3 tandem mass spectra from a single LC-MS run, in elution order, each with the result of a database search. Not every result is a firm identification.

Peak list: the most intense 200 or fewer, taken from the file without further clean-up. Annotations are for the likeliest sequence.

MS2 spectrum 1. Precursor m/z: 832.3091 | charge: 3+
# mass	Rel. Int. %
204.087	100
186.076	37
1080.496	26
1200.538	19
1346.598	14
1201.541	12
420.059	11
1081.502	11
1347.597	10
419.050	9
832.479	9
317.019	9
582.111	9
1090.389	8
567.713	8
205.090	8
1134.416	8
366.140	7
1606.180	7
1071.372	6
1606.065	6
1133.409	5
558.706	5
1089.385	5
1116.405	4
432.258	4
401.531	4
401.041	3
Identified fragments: -
Best candidate: unidentified
Measured neutral mass: 2493.905 Da

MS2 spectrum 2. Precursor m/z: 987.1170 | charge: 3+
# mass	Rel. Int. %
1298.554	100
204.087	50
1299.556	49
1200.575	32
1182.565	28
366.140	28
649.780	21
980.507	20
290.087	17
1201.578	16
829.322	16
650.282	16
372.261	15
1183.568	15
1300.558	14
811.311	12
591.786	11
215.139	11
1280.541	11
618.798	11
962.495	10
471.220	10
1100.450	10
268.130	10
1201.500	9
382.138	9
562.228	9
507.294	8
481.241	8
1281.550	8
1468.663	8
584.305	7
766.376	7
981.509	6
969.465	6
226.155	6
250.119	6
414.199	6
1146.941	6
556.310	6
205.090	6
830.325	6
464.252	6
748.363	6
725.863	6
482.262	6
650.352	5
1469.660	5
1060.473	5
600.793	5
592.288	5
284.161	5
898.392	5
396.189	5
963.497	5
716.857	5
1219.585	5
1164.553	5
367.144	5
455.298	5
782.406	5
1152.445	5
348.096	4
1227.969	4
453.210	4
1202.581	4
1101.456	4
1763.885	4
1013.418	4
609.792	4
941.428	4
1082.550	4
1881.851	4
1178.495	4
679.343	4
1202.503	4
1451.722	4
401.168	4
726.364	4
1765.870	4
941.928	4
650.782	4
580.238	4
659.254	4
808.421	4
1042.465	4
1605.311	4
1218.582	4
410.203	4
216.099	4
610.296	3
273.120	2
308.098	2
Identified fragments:
y3 +PKK 372.261
y7 898.392
y8 +D 1013.418
y9 +S 1100.450
y10 +T 1201.500
y11 +P 1298.554
y11^2 649.780
y13 +GI 1468.663
y17 1881.851
y17^2 941.428
b2 +TL 215.139
b3 +S[Phospho] 382.138
b5 +PT 580.238
y4-H3PO4 455.298
y11-H3PO4 1200.575
y11-H2O 1280.541
y11-H3PO4^2 600.793
b3-H3PO4 284.161
b5-H3PO4 482.262
b5-H2O 562.228
b7-H3PO4 650.352
b9-H3PO4 808.421
b11-H3PO4 980.507
b11-H2O 1060.473
SQ internal 216.099
PK internal 226.155
SQG internal 273.120
PTSD internal 401.168
PTSQ internal 414.199
PTSQG internal 471.220
PTSQGI internal 584.305
PTSDEE internal 659.254
y11^2 M+1 650.282
y11^2 M+2 650.782
y17^2 M+1 941.928
b11-H3PO4 M+1 981.509
y9 M+1 1101.456
y11-H3PO4 M+1 1201.578
y10 M+1 1202.503
y11-H3PO4 M+2 1202.581
y11-H2O M+1 1281.550
y11 M+1 1299.556
y11 M+2 1300.558
y13 M+1 1469.660
Best candidate: TLS[Phospho]PTPASATAPTSQGIPTSDEEST[Phospho]PKK - 0.90 / TLS[Phospho]PTPASATAPTSQGIPTSDEES[Phospho]TPKK - 0.05
The fragments leave the site open.
Modified residues: phosphorylation on S3 and phosphorylation on T25
Bonds covered: 11 of 27
Taxon: Homo sapiens
Measured neutral mass: 2958.329 Da

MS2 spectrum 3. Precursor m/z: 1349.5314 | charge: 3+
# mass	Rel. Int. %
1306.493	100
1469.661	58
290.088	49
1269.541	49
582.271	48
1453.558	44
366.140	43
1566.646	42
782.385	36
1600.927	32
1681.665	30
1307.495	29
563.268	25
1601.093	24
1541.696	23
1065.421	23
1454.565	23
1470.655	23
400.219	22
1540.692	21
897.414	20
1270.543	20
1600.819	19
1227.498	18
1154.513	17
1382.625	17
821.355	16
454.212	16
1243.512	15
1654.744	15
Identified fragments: -
Best candidate: unassigned
Measured neutral mass: 4045.572 Da

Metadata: Sampled organism(s): Homo sapiens. Proteins were proteolysed with trypsin. Acquisition: HCD on Q Exactive HF.